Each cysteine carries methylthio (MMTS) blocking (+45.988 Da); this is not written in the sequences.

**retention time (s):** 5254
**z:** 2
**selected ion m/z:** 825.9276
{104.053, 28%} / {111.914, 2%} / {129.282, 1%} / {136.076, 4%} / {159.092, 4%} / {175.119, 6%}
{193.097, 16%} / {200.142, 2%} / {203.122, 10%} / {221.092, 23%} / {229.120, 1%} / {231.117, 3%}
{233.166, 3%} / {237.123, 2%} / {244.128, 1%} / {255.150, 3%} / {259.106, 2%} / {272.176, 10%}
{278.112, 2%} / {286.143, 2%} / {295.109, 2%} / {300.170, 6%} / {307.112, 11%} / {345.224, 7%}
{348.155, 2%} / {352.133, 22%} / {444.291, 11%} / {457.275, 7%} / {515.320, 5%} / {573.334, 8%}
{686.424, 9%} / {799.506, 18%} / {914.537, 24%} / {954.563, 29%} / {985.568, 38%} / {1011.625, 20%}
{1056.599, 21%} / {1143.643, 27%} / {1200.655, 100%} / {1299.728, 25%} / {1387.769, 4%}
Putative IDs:
* GYMVGSAADLLEVGLR | confident
Monoisotopic mass: 1649.8447 Da; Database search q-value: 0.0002; Protein match: Vitellogenin (EOD39_12989, A0A662YPP2)
Matched peaks:
m/z 104.05: Imm-M
m/z 136.08: Imm-Y
m/z 175.12: y1
m/z 193.10: a2
m/z 203.12: MV-CO internal
m/z 221.09: b2
m/z 229.12: DL internal
m/z 231.12: MV internal
m/z 244.13: VGS internal
m/z 286.14: EVG internal
m/z 295.11: YM internal
m/z 345.22: y3
m/z 352.13: b3
m/z 444.29: y4
m/z 573.33: y5
m/z 686.42: y6
m/z 799.51: y7
m/z 914.54: y8
m/z 985.57: y9
m/z 1056.60: y10
m/z 1143.64: y11
m/z 1200.66: y12
m/z 1299.73: y13

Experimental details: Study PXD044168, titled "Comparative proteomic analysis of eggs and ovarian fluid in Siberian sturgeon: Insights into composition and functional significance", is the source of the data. The sample analysed here came from Acipenser baerii. The proteins had been digested by trypsin. The spectra were recorded on Orbitrap Exploris 480.